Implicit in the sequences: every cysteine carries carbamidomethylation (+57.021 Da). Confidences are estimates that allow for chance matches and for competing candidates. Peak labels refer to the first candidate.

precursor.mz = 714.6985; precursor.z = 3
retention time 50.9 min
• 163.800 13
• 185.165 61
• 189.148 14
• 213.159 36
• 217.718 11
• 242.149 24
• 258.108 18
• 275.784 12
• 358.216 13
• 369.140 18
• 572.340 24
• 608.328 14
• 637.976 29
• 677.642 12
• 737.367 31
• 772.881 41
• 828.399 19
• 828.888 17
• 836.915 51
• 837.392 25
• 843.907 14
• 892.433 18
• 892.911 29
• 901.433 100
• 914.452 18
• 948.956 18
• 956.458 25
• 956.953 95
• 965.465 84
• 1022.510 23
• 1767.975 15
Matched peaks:
901.433 → y15^2+
956.953 → y16-NH3^2+
965.465 → y16^2+
185.165 → a2
836.915 → y14^2+
772.881 → y13^2+
213.159 → b2
737.367 → y12^2+
956.458 → y16-H2O^2+
242.149 → internal LQ
828.399 → y14-NH3^2+
892.433 → y15-H2O^2+
258.108 → internal QE
608.328 → y10^2+
Top candidate: VLQEQAEEAEDRAERLQK
ID confidence: strong
Mods: none
Monoisotopic mass: 2141.0713 Da
Share of listed intensity explained: 67%
Bond coverage: 6 of 17
Neutral mass: 2141.074 Da
Stretches of unproven order: V1-L2, A9-K18

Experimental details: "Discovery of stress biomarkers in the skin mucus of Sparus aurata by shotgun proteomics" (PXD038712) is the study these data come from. The biological source of the sample is Sparus aurata. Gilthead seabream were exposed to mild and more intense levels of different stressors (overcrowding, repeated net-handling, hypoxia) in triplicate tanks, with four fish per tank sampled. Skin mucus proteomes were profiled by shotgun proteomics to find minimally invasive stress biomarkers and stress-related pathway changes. Experimental condition: material: skin mucus; treatment: hypoxia. Protein digestion was performed with trypsin. Instrument of acquisition: Q Exactive.